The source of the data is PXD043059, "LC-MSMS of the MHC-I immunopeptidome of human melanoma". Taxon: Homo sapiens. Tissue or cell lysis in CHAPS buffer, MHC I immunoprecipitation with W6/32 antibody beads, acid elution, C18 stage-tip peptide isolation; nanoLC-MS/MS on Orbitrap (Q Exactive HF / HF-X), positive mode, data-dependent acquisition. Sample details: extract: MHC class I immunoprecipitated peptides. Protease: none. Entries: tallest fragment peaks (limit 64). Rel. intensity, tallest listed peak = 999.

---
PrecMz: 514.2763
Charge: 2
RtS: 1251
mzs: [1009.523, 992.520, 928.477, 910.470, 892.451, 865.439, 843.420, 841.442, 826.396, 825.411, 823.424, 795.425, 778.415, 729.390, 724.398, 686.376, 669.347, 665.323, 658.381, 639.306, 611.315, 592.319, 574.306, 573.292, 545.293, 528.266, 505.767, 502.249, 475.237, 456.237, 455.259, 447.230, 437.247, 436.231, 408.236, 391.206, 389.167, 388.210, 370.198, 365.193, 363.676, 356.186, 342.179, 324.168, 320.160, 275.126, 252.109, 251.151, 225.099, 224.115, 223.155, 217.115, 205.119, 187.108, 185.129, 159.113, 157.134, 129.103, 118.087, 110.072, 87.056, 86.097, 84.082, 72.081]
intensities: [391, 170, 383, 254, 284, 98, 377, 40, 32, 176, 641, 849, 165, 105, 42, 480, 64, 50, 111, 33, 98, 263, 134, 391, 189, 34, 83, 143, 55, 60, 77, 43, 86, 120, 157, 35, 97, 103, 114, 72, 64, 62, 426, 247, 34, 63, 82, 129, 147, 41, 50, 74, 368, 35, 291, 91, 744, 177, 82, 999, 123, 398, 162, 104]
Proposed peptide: ALNHHIHSV
Match probability: 99%
PTMs: none
Calculated mass: 1026.5359 Da
Error: +2.1 ppm
From protein: Neogenin (NEO1, Q92859)
Location: 1389-1397
Organism: Homo sapiens
Fragment annotation:
| m/z | ion |
|---|---|
| 118.087 | y1 |
| 205.119 | y2 |
| 342.179 | y3 |
| 455.259 | y4 |
| 592.319 | y5 |
| 729.390 | y6 |
| 365.193 | y6^2 |
| 843.420 | y7 |
| 185.129 | b2 |
| 436.231 | b4 |
| 573.292 | b5 |
| 686.376 | b6 |
| 823.424 | b7 |
| 910.470 | b8 |
| 187.108 | y2-18 |
| 324.168 | y3-18 |
| 437.247 | y4-18 |
| 574.306 | y5-18 |
| 356.186 | y6-18^2 |
| 825.411 | y7-18 |
| 826.396 | y7-17 |
| 669.347 | b6-17 |
| 892.451 | b8-18 |
| 447.230 | b8-17^2 |
| 157.134 | a2 |
| 408.236 | a4 |
| 545.293 | a5 |
| 658.381 | a6 |
| 505.767 | precursor-17^2 |
| 223.155 | HI-28 internal |
| 224.115 | NH-28 internal |
| 225.099 | HS internal |
| 251.151 | HI internal |
| 252.109 | NH internal |
| 275.126 | HH internal |
| 388.210 | HHI internal |
| 389.167 | NHH internal |
| 502.249 | LNHH internal |
| 72.081 | immonium V |
| 86.097 | immonium L/I |
| 87.056 | immonium N |
| 110.072 | immonium H |